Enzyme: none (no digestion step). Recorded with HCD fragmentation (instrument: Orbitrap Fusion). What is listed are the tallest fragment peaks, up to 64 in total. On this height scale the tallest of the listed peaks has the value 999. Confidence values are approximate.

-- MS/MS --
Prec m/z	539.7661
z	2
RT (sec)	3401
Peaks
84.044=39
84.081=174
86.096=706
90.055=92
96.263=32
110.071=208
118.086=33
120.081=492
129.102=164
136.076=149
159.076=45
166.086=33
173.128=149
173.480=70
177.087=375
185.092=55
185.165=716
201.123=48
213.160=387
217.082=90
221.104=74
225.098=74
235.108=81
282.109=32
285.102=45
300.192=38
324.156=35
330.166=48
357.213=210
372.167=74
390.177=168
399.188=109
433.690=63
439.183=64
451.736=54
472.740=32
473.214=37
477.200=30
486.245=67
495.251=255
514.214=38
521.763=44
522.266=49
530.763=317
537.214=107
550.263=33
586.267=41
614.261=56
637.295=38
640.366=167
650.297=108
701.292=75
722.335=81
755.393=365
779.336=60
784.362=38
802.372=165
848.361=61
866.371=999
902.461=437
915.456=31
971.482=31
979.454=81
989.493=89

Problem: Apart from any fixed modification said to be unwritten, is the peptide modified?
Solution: Yes: oxidation on M6.

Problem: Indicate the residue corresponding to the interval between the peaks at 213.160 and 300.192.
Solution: Spacing 87.032 -> serine (S), residue mass 87.032.

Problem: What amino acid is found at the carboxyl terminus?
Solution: Phenylalanine, written F.

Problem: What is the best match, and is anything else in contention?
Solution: VLSEIM[+15.9949]HSF, probability 0.99

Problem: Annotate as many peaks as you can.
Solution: 166.09 is y1+ | 390.18 is y3+ | 537.21 is y4+ | 650.30 is y5+ | 779.34 is y6+ | 866.37 is y7+ | 433.69 is y7++ | 979.45 is y8+ | 213.16 is b2+ | 300.19 is b3+ | 235.11 is y2-H2O+ | 372.17 is y3-H2O+ | 473.21 is y4-CH4SO+ | 802.37 is y7-CH4SO+ | 848.36 is y7-H2O+ | 915.46 is y8-CH4SO+ | 185.17 is a2+ | 530.76 is precursor-H2O++ | 173.13 is internal LS-CO | 201.12 is internal LS | 217.08 is internal SE | 225.10 is internal HS | 285.10 is internal M[+15.9949]H | 330.17 is internal LSE | 477.20 is internal SEIM[+15.9949] | 84.04 is imm. E-H2O | 86.10 is imm. L/I | 110.07 is imm. H | 120.08 is imm. F
Likely co-fragmented peptide: KLDPSVDFSA/2 at m/z 539.78, with 90.06 is y1+ | 177.09 is y2+ | 324.16 is y3+ | 357.21 is b3+ | 439.18 is y4+ | 640.37 is b6+ | 722.34 is y7+ | 755.39 is b7+ | 902.46 is b8+ | 989.49 is b9+